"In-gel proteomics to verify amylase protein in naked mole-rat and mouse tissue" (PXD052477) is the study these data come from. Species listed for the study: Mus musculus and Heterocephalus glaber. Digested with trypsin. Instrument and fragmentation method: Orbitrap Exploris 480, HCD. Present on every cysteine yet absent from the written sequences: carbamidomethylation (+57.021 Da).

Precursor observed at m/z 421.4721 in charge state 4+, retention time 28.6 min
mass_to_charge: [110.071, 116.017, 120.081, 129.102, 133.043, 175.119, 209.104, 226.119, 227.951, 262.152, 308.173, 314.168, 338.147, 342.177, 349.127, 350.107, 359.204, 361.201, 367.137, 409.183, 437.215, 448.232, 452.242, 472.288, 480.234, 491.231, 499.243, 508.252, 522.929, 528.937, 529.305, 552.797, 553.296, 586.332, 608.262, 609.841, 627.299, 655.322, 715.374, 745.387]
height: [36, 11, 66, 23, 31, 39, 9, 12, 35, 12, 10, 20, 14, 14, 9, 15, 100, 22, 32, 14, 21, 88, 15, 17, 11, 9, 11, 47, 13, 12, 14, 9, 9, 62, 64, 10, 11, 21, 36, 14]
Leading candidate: VDNHLFNKENLPSR, 99%
Elemental formula: C73H115N23O23 | Calculated monoisotopic mass: 1681.8536 Da | Precursor error: +3.4 ppm | Bonds covered: 8 of 13 | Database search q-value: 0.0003 | Observed mass: 1681.859 Da
Marked peaks:
175.119: y1
262.152: y2
359.204: y3
472.288: y4
586.332: y5
715.374: y6
552.797: y9++
452.242: y11+++
342.177: y3-NH3
367.137: DNH internal
110.071: imm. H
120.081: imm. F
553.296: y9++ 13C
Apparently also in the isolation window: VAHEAFCSWR, 3+, precursor 421.53. Ions: b3 308.173, y2 361.201, b4 437.215, y3 448.232, b5 508.252, y4 608.262, b6 655.322